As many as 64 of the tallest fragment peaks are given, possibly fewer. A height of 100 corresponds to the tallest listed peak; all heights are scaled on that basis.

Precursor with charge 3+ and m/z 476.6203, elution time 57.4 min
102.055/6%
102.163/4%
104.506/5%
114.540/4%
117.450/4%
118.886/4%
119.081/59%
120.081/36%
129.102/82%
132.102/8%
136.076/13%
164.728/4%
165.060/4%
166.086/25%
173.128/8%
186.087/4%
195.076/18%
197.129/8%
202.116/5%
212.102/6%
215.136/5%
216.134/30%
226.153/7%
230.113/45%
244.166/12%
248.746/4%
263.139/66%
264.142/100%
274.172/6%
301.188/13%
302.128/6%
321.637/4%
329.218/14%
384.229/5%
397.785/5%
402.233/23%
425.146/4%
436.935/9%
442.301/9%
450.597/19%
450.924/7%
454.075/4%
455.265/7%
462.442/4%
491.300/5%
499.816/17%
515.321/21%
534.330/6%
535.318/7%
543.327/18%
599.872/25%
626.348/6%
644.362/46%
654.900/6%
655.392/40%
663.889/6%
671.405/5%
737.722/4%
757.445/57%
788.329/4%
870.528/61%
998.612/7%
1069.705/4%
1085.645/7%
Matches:
1. TQLSKLLELTGPK | 0.99
Modified residues: none; Calculated monoisotopic mass: 1426.8395 Da; Intensity explained: 55%; Cleavages seen: 10 of 12; Protein's organism: Homo sapiens
Peaks accounted for:
102.055/6% [Imm-E]
102.163/4% [none]
104.506/5% [none]
114.540/4% [none]
117.450/4% [none]
118.886/4% [none]
119.081/59% [none]
120.081/36% [none]
129.102/82% [y1-H2O]
132.102/8% [none]
136.076/13% [none]
164.728/4% [none]
165.060/4% [none]
166.086/25% [none]
173.128/8% [none]
186.087/4% [none]
195.076/18% [none]
197.129/8% [none]
202.116/5% [a2]
212.102/6% [b2-H2O]
215.136/5% [none]
216.134/30% [SK internal]
226.153/7% [y2-H2O]
230.113/45% [b2]
244.166/12% [y2]
248.746/4% [none]
263.139/66% [none]
264.142/100% [none]
274.172/6% [none]
301.188/13% [y3]
302.128/6% [none]
321.637/4% [none]
329.218/14% [LSK internal]
384.229/5% [y4-H2O]
397.785/5% [none]
402.233/23% [y4]
425.146/4% [none]
436.935/9% [none]
442.301/9% [LSKL internal]
450.597/19% [none]
450.924/7% [none]
454.075/4% [none]
455.265/7% [none]
462.442/4% [none]
491.300/5% [y9-NH3++]
499.816/17% [y9++]
515.321/21% [y5]
534.330/6% [y10-H2O++]
535.318/7% [none]
543.327/18% [y10++]
599.872/25% [y11++]
626.348/6% [y6-H2O]
644.362/46% [y6]
654.900/6% [y12-H2O++]
655.392/40% [y12-NH3++]
663.889/6% [none]
671.405/5% [b6]
737.722/4% [none]
757.445/57% [y7]
788.329/4% [none]
870.528/61% [y8]
998.612/7% [y9]
1069.705/4% [none]
1085.645/7% [y10]

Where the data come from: The sample is from Homo sapiens. Fragmentation = HCD.